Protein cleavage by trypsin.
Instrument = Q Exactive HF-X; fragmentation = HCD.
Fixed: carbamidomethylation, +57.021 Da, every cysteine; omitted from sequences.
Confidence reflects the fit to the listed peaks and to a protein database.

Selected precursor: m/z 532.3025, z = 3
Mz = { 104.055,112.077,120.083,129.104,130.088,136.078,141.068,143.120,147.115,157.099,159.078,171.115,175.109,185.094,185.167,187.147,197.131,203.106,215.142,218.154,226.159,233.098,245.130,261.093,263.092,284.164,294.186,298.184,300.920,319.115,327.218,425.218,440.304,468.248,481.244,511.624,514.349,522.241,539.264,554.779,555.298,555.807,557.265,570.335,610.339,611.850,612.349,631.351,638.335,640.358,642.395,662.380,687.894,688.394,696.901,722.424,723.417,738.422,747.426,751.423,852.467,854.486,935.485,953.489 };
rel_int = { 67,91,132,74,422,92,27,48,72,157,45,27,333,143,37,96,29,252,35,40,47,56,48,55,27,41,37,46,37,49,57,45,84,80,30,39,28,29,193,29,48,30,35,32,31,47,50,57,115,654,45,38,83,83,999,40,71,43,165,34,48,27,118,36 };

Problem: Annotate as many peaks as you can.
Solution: 425.22 (y3), 539.26 (y4), 638.34 (y5), 751.42 (y6), 953.49 (y7), 555.30 (y8++), 611.85 (y9++), 640.36 (y10++), 696.90 (y11++), 747.43 (y12++), 203.11 (b2), 642.40 (b6), 245.13 (y2-NH3), 522.24 (y4-NH3), 935.49 (y7-H2O), 468.25 (y7-H2O++), 631.35 (y10-H2O++), 687.89 (y11-H2O++), 688.39 (y11-NH3++), 738.42 (y12-H2O++), 185.09 (b2-H2O), 298.18 (b3-H2O), 175.11 (a2), 143.12 (internal LG-CO), 171.12 (internal LG), 187.15 (internal TL-CO), 197.13 (internal TL-H2O), 215.14 (internal TL), 327.22 (internal GLR), 440.30 (internal LGLR), 136.08 (imm(Y)), 612.35 (y9++ 13C)

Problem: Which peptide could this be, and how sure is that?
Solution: TTLGLRW(+15.99)LVNYSR
Assignment confidence: 90%

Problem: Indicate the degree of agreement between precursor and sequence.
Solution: Using the theoretical m/z of 532.2949, one obtains an error of +14.4 ppm.

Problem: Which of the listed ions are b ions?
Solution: b2 and b6.

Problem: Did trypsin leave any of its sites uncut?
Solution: Count: 1. Location: after R6.